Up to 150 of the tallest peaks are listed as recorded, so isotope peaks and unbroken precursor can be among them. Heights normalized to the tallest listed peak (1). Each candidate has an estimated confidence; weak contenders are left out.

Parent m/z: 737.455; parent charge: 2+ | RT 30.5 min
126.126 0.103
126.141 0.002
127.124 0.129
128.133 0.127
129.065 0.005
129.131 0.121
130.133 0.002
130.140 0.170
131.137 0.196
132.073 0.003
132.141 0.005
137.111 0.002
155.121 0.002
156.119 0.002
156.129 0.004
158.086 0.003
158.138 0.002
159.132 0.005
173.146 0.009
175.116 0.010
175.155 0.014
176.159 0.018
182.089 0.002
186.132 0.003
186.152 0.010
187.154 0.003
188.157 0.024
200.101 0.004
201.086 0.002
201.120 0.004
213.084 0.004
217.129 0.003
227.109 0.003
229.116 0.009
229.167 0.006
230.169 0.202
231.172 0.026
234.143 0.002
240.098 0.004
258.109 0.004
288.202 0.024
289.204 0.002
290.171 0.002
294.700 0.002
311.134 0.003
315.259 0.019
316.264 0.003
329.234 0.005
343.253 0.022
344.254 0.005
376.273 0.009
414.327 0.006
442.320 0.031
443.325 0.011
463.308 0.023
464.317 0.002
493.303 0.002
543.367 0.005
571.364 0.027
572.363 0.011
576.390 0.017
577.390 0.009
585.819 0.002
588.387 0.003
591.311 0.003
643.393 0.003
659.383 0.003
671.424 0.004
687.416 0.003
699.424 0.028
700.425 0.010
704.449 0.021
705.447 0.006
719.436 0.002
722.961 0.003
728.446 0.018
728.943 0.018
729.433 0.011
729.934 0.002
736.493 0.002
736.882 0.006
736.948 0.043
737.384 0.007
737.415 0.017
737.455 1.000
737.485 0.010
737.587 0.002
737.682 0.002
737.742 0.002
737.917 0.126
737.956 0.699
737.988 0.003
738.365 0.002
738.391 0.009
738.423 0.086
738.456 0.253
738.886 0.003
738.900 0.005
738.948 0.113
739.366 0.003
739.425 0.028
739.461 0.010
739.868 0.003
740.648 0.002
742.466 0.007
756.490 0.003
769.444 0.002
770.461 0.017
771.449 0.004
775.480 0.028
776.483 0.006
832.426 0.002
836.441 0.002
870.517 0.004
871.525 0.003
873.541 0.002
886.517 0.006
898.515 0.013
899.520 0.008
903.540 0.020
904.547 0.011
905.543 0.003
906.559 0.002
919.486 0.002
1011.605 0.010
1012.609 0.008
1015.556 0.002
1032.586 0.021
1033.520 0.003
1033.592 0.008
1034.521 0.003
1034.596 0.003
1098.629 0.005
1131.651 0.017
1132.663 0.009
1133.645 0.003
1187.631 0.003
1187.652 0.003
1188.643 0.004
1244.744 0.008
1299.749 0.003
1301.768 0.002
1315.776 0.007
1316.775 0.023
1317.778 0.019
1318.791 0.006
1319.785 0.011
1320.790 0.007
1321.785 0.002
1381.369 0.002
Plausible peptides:
- [TMT6plex]-LVEQAQLSK[TMT6plex] - 99%
PTMs: a TMT 6/10/11-plex tag on the N-terminus and a TMT 6/10/11-plex tag on K9 | Formula: C60[13C]8H118N14[15N]2O19 | Calculated monoisotopic mass: 1472.8968 Da | Share of listed intensity explained: 59% | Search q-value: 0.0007 | Protein match: HMA domain-containing protein (HaLaN_09767, A0A699Z3H7)
Marked peaks:
* 376.273 = y1
* 463.308 = y2
* 576.390 = y3
* 704.449 = y4
* 775.480 = y5
* 903.540 = y6
* 1032.586 = y7
* 1131.651 = y8
* 343.253 = b1
* 442.320 = b2
* 571.364 = b3
* 699.424 = b4
* 770.461 = b5
* 898.515 = b6
* 1011.605 = b7
* 1098.629 = b8
* 687.416 = y4-NH3
* 886.517 = y6-NH3
* 1015.556 = y7-NH3
* 315.259 = a1
* 414.327 = a2
* 543.367 = a3
* 671.424 = a4
* 742.466 = a5
* 870.517 = a6
* 728.446 = precursor-H2O^2
* 728.943 = precursor-NH3^2
* 737.455 = precursor^2
* 200.101 = int(QA)
* 229.116 = int(VE)
* 240.098 = int(EQ-H2O)
* 258.109 = int(EQ)
* 230.169 = whole tag
* 126.126 = reporter
* 127.124 = reporter
* 128.133 = reporter
* 129.131 = reporter
* 130.133 = reporter
* 130.140 = reporter
* 131.137 = reporter
* 132.141 = reporter iso1
* 231.172 = whole tag iso1
* 316.264 = a1 iso1
* 344.254 = b1 iso1
* 443.325 = b2 iso1
* 572.363 = b3 iso1
* 577.390 = y3 iso1
* 700.425 = b4 iso1
* 705.447 = y4 iso1
* 776.483 = y5 iso1
* 871.525 = a6 iso1
* 899.520 = b6 iso1
* 904.547 = y6 iso1
* 905.543 = y6 iso2
* 1012.609 = b7 iso1
* 1033.592 = y7 iso1
* 1034.596 = y7 iso2
* 1132.663 = y8 iso1

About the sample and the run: EVs isolated from culture medium; proteins extracted with an exosome protein kit, reduced with DTT, alkylated with iodoacetamide, trypsin digested, C18 desalted, TMT labelled, HPLC fractionated, LC-MS/MS, MaxQuant. Sample details: organism: Haematococcus pluvialis; material: extracellular vesicles from culture medium; treatment: high light (350 µmol/m2/s) and sodium acetate (45 mM) stress; extract: exosome protein extraction kit, tryptic peptides; method: TMT labelling, HPLC fractionation, LC-MS/MS. The sample was digested using trypsin.